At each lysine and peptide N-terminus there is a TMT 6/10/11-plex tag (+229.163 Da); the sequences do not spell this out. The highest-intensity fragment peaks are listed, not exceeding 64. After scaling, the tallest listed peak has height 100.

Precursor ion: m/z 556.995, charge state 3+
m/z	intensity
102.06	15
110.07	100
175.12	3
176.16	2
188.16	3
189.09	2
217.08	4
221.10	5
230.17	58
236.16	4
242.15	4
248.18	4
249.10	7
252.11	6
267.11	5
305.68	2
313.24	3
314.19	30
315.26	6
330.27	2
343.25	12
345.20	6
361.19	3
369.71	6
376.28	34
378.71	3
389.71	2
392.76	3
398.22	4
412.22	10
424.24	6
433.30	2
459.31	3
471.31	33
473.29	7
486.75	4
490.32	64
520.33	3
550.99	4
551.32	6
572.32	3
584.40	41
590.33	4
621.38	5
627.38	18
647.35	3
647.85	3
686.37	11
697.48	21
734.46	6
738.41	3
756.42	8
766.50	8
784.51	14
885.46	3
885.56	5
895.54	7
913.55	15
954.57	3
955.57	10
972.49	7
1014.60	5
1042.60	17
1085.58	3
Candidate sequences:
  IQLLSEEHNK 99%
Monoisotopic mass: 1667.9612 Da; Bonds covered: 9 of 9; Organism: Plasmodium falciparum; Order not shown by the fragments: none
Ion assignments: immonium E 102.06 | immonium H 110.07 | int. SE-28 189.09 | int. SE 217.08 | whole tag 230.17 | int. QL 242.15 | int. EH-18 249.10 | int. HN 252.11 | int. EH 267.11 | y3-17^2 305.68 | y3^2 314.19 | a1 315.26 | b1 343.25 | y4-18^2 369.71 | y1 376.28 | y4^2 378.71 | b2 471.31 | y2-17 473.29 | y6^2 486.75 | y2 490.32 | parent-18^3 550.99 | parent-17^3 551.32 | b3 584.40 | b8^2 590.33 | y3 627.38 | b9^2 647.35 | b9^2+i 647.85 | b4 697.48 | y4-18 738.41 | y4 756.42 | b5-18 766.50 | b5 784.51 | y5 885.46 | a6 885.56 | b6-18 895.54 | b6 913.55 | y6 972.49 | a7 1014.60 | b7 1042.60 | y7 1085.58

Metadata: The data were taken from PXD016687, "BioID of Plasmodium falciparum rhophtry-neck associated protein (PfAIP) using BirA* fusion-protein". The biological material was derived from Plasmodium falciparum. Sample details: material: schizont-infected erythrocytes; genotype: PfAIP-2xFKBP-GFP with mCherry-FRB-BirA* ligase; extract: streptavidin enrichment of biotinylated proteins; method: TMT labelling, nanoLC-MS/MS Q Exactive Plus, positive DDA; mixed samples: rapalog-treated and untreated. Digestion of the proteins employed trypsin.